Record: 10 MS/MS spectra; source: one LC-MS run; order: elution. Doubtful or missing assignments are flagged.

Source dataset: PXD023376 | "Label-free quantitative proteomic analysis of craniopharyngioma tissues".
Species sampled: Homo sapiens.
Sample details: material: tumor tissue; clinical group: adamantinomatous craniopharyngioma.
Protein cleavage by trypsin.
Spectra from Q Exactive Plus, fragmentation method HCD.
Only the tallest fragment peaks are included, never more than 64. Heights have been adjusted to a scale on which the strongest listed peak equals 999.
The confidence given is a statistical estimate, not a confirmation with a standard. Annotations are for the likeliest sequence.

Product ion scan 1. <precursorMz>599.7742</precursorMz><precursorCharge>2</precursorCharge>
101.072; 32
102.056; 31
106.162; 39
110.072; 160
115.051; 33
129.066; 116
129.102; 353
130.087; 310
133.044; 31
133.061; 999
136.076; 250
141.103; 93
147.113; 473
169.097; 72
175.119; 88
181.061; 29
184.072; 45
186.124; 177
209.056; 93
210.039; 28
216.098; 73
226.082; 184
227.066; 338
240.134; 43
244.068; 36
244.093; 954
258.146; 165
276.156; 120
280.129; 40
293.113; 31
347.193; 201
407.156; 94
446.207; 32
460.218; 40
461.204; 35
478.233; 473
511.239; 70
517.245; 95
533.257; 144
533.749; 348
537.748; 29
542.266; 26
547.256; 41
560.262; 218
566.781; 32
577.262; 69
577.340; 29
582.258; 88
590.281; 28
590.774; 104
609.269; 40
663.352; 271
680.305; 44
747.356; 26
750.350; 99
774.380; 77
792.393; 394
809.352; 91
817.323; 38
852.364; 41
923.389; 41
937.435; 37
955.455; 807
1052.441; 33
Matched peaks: 147.113 = y1; 276.156 = y2; 347.193 = y3; 478.233 = y4; 663.352 = y5; 792.393 = y6; 955.455 = y7; 542.266 = y8++; 244.093 = b2; 407.156 = b3; 852.364 = b6; 923.389 = b7; 1052.441 = b8; 129.102 = y1-H2O; 130.087 = y1-NH3; 258.146 = y2-H2O; 460.218 = y4-H2O; 461.204 = y4-NH3; 774.380 = y6-H2O; 937.435 = y7-H2O; 533.257 = y8-H2O++; 533.749 = y8-NH3++; 226.082 = b2-H2O; 227.066 = b2-NH3; 216.098 = a2; 590.774 = parent-H2O++; 293.113 = int(YE); 446.207 = int(EK(+57.02)M); 517.245 = int(EK(+57.02)MA); 609.269 = int(YEK(+57.02)M); 101.072 = immonium Q; 102.056 = immonium E; 136.076 = immonium Y
Ranked matches:
1) DQYEK(+57.02)MAEK - likely, 75%
Measured neutral mass: 1197.534 Da

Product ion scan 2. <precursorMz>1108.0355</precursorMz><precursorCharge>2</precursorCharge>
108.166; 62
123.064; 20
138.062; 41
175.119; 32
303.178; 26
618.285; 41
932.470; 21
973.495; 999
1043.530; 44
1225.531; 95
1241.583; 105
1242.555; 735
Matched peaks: -
Ranked matches: no reliable match
Measured neutral mass: 2214.056 Da

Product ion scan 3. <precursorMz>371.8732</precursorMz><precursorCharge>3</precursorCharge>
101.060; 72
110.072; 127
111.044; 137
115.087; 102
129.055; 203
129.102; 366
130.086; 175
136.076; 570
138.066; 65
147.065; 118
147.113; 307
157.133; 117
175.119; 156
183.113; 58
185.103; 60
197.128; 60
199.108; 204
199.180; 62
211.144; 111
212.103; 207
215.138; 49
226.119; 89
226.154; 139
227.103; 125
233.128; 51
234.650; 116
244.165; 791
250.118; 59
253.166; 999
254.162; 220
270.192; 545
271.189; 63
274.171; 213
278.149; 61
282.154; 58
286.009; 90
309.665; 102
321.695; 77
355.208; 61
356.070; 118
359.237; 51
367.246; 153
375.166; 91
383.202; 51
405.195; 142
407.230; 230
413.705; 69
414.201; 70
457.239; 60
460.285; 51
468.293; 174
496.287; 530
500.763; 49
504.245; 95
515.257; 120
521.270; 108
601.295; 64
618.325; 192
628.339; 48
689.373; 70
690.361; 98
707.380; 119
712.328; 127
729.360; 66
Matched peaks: 147.113 = y1; 244.165 = y2; 407.230 = y3; 521.270 = y4; 618.325 = y5; 309.665 = y5++; 500.763 = y8++; 270.192 = b2; 367.246 = b3; 496.287 = b4; 707.380 = b6; 129.102 = y1-H2O; 130.086 = y1-NH3; 226.154 = y2-H2O; 504.245 = y4-NH3; 601.295 = y5-NH3; 729.360 = y6-H2O; 413.705 = y7-H2O++; 414.201 = y7-NH3++; 253.166 = b2-NH3; 175.119 = b3-H2O++; 689.373 = b6-H2O; 690.361 = b6-NH3; 468.293 = a4; 199.108 = int(PE-CO); 212.103 = int(PN); 227.103 = int(PE); 254.162 = int(RP); 375.166 = int(PNY); 383.202 = int(RPE); 136.076 = immonium Y
Ranked matches:
1) LRPEPNYPK - confident, 99%
Taxon: Homo sapiens
Measured neutral mass: 1112.598 Da

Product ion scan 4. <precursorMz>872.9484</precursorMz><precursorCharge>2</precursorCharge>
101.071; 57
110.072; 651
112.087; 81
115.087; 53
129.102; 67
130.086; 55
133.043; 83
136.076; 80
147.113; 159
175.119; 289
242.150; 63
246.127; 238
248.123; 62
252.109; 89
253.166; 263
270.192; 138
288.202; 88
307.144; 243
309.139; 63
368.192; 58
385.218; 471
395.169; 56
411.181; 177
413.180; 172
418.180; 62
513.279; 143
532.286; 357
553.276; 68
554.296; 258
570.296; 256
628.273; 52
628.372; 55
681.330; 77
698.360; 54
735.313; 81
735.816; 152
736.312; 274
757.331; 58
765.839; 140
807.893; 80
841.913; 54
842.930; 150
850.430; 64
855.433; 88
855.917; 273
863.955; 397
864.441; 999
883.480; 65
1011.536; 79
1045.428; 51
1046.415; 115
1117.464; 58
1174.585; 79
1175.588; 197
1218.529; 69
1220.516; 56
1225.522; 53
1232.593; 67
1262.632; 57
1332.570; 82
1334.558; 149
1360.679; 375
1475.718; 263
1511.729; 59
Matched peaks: 175.119 = y1; 513.279 = y5; 570.296 = y6; 698.360 = y7; 883.480 = y8; 1011.536 = y9; 1174.585 = y10; 1360.679 = y11; 1475.718 = y12; 270.192 = b2; 385.218 = b3; 1175.588 = b8; 1232.593 = b9; 553.276 = y6-NH3; 681.330 = y7-NH3; 807.893 = y13-NH3++; 253.166 = b2-NH3; 368.192 = b3-NH3; 863.955 = parent-H2O++; 864.441 = parent-NH3++; 101.071 = immonium Q; 112.087 = immonium R-NH3; 136.076 = immonium Y
Ranked matches:
1) IRDWYQK(+57.02)QGPGPSR - probable, 90%
Taxon: Homo sapiens
Measured neutral mass: 1743.882 Da

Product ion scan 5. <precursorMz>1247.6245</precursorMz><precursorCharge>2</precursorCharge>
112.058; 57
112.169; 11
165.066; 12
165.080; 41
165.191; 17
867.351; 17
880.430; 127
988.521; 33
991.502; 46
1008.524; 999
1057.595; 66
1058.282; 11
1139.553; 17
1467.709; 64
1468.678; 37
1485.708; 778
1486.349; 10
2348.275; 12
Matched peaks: -
Ranked matches: unidentified
Measured neutral mass: 2493.234 Da

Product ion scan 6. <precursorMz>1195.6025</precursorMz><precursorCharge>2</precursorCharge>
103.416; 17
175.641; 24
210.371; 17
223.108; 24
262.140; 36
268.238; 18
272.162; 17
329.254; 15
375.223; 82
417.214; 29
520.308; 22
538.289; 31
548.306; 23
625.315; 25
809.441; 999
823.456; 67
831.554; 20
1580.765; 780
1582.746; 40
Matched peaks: -
Ranked matches: unknown
Measured neutral mass: 2389.190 Da

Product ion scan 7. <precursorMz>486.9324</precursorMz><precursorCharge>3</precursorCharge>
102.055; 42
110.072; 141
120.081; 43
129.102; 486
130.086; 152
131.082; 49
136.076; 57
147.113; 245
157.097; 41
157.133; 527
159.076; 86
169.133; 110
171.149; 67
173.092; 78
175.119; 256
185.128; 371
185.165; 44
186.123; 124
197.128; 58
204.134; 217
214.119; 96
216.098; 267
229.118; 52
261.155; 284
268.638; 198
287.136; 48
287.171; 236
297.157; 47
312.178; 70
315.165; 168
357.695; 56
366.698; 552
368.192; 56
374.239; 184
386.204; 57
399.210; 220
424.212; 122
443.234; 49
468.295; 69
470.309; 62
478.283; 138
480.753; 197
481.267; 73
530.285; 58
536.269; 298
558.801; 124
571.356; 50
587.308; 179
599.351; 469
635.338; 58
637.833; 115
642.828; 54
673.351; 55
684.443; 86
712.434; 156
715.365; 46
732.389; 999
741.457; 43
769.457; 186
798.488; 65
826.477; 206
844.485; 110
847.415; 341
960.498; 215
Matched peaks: 175.119 = y1; 312.178 = y2; 399.210 = y3; 536.269 = y4; 268.638 = y4++; 635.338 = y5; 732.389 = y6; 366.698 = y6++; 847.415 = y7; 424.212 = y7++; 960.498 = y8; 480.753 = y8++; 530.285 = y9++; 558.801 = y10++; 587.308 = y11++; 637.833 = y12++; 673.351 = y13++; 185.128 = b2; 715.365 = y6-NH3; 357.695 = y6-H2O++; 157.133 = a2; 129.102 = int(GV-CO); 131.082 = int(TG-CO); 157.097 = int(GV); 159.076 = int(TG); 169.133 = int(PV-CO); 173.092 = int(AT); 197.128 = int(PV); 214.119 = int(GGV); 216.098 = int(TGG); 229.118 = int(ID); 287.136 = int(ATGG); 315.165 = int(TGGV); 110.072 = immonium H
Ranked matches:
1) IATGGVIDPVHSHR - confident, 99%
Measured neutral mass: 1457.775 Da

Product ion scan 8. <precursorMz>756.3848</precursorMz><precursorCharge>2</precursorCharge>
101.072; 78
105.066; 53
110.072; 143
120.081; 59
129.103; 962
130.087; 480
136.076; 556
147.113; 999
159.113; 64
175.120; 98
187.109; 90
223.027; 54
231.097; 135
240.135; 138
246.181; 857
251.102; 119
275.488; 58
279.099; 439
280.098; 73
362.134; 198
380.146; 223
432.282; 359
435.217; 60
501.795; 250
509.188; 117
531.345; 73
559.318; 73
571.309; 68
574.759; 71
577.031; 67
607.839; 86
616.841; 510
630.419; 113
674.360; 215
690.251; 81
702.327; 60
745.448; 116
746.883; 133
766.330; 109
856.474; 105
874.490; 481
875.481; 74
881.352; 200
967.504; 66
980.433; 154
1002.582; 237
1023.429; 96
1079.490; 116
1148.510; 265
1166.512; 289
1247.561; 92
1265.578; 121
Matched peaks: 147.113 = y1; 246.181 = y2; 432.282 = y4; 531.345 = y5; 630.419 = y6; 745.448 = y7; 874.490 = y8; 1002.582 = y9; 501.795 = y9++; 616.841 = y11++; 674.360 = y12++; 279.099 = b2; 380.146 = b3; 509.188 = b4; 766.330 = b6; 881.352 = b7; 1079.490 = b9; 1166.512 = b10; 129.103 = y1-H2O; 130.087 = y1-NH3; 856.474 = y8-H2O; 607.839 = y11-H2O++; 362.134 = b3-H2O; 1148.510 = b10-H2O; 574.759 = b10-H2O++; 251.102 = a2; 746.883 = parent-H2O++; 159.113 = int(VS-CO); 187.109 = int(VS); 231.097 = int(TE); 136.076 = immonium Y
Ranked matches:
1) YDTEKEDVVSVVK isolated at M+1 - confident, 99%
Taxon: Homo sapiens
Measured neutral mass: 1510.755 Da (M+1 peak)

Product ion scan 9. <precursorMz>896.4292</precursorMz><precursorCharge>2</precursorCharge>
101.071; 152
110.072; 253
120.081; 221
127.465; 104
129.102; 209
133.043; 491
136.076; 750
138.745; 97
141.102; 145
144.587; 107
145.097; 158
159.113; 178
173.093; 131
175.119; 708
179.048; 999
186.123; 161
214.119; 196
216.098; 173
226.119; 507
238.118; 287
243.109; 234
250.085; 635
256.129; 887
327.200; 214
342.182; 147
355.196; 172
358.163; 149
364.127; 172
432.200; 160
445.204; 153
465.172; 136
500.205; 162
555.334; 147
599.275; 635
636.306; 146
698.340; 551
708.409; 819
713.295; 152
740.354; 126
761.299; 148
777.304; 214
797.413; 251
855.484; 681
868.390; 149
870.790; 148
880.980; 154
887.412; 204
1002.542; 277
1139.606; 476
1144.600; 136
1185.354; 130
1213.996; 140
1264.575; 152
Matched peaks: 175.119 = y1; 708.409 = y6; 855.484 = y7; 1002.542 = y8; 1139.606 = y9; 214.119 = b2; 186.123 = a2; 887.412 = parent-NH3++; 432.200 = int(HFF); 110.072 = immonium H; 120.081 = immonium F; 133.043 = immonium C(cam); 136.076 = immonium Y
Ranked matches:
1) NVC(+57.02)YDHFFPVSHIR isolated at M+1 - probable, 90%
Taxon: Homo sapiens
Measured neutral mass: 1790.844 Da (M+1 peak)

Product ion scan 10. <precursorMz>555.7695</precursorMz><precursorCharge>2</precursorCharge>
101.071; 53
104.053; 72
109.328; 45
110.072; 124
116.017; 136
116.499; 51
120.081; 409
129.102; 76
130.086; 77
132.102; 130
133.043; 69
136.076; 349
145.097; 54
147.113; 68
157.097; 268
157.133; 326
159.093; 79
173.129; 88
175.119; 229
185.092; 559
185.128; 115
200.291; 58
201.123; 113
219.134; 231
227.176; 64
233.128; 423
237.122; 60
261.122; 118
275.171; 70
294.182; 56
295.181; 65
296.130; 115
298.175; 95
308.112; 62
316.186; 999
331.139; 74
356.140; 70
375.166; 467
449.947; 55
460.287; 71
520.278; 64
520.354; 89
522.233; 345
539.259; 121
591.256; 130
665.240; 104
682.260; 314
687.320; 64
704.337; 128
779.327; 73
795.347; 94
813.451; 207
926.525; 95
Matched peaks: 132.102 = y1; 219.134 = y2; 316.186 = y3; 261.122 = b2; 375.166 = b3; 522.233 = b4; 682.260 = b5; 795.347 = b6; 201.123 = y2-H2O; 298.175 = y3-H2O; 665.240 = b5-NH3; 233.128 = a2; 157.097 = int(PS-CO); 185.092 = int(PS); 120.081 = immonium F; 133.043 = immonium C(cam); 136.076 = immonium Y
Ranked matches:
1) PYNFC(+57.02)LPSL - confident, 99%
Measured neutral mass: 1109.524 Da